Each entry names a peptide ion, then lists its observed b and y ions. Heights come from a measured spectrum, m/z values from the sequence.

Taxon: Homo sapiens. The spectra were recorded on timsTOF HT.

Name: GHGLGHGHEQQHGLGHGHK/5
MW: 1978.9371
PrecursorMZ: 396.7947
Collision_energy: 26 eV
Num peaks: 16
252.109 576 b3
365.193 583 b4
422.215 352 b5
478.252 336 y4
535.274 448 y5
549.781 999 y10++
559.274 887 b6
569.760 703 b11++
616.295 384 b7
638.290 527 b12++
648.358 280 y6
666.801 567 b13++
705.379 519 y7
753.354 264 b8
842.438 240 y8
1227.598 352 y11

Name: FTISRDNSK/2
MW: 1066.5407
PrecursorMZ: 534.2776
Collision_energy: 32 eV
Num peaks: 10
449.239 744 b4
463.215 489 y4
605.341 581 b5
619.316 999 y5
706.348 469 y6
720.367 530 b6
819.432 958 y7
834.410 306 b7
920.480 652 y8
921.442 377 b8

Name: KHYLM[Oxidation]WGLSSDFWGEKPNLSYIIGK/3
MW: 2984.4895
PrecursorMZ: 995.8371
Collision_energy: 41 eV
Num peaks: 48
266.161 999 b2
317.218 806 y3
345.176 349 b5++
429.224 307 b3
430.302 644 y4
502.792 554 y9++
542.309 307 b4
566.840 301 y10++
593.366 313 y5
659.872 463 y12++
680.398 415 y6
689.344 957 b5
741.348 433 b12++
752.912 391 y13++
826.446 554 y14++
834.387 891 b13++
862.898 349 b14++
875.423 488 b6
883.959 421 y15++
907.525 283 y8
927.419 235 b15++
927.475 379 y16++
932.445 175 b7
991.467 644 b16++
1004.578 860 y9
1027.533 331 y18++
1039.993 235 b17++
1045.529 289 b8
1056.044 391 y19++
1097.015 361 b18++
1132.561 235 b9
1132.672 391 y10
1149.084 265 y20++
1153.557 512 b19++
1197.073 355 b20++
1222.601 391 y21++
1261.715 229 y11
1278.604 602 b21++
1279.143 343 y22++
1318.737 241 y12
1334.620 307 b11
1335.146 337 b22++
1360.675 680 y23++
1391.688 361 b23++
1420.199 427 b24++
1429.205 277 y24++
1481.688 277 b12
1667.767 223 b13

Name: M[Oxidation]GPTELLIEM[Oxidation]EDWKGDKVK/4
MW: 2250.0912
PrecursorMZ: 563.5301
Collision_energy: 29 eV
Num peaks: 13
403.165 797 b4
488.267 878 y8++
532.207 444 b5
546.325 444 y5
626.306 424 y10++
645.291 575 b6
690.827 818 y11++
747.369 626 y12++
758.375 353 b7
803.911 545 y13++
860.499 565 y7
871.459 555 b8
1251.604 999 y10

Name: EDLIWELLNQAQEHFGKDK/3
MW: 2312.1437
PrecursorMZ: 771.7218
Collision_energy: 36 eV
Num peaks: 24
245.077 526 b2
262.140 442 y2
358.161 999 b3
447.256 203 y4
471.245 760 b4
494.746 230 y8++
530.265 327 y9++
594.294 279 y10++
594.325 349 y5
651.315 500 y11++
657.324 186 b5
707.857 371 y12++
731.383 287 y6
764.399 398 y13++
786.367 164 b6
828.921 583 y14++
899.451 186 b7
921.960 977 y15++
978.502 221 y16++
988.485 186 y8
1035.044 442 y17++
1059.522 265 y9
1092.558 248 y18++
1301.623 146 y11

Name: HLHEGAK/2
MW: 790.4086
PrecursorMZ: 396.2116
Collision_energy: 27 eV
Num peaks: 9
251.150 311 b2
275.171 180 y3
388.209 149 b3
404.214 240 y4
517.252 149 b4
541.273 999 y5
574.273 299 b5
645.310 109 b6
654.357 286 y6

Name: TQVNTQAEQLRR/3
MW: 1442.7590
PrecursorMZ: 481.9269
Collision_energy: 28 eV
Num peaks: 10
230.114 191 b2
386.725 146 y6++
443.225 73 b4
501.278 509 y8++
558.299 999 y9++
572.363 85 y4
607.834 707 y10++
671.863 207 y11++
772.442 221 y6
1001.549 132 y8

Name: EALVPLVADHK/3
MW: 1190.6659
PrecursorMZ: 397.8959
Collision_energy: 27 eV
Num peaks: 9
284.172 380 y2
314.171 714 b3
399.199 999 y3
413.239 457 b4
470.236 428 y4
496.300 580 y9++
569.304 400 y5
682.388 276 y6
779.441 314 y7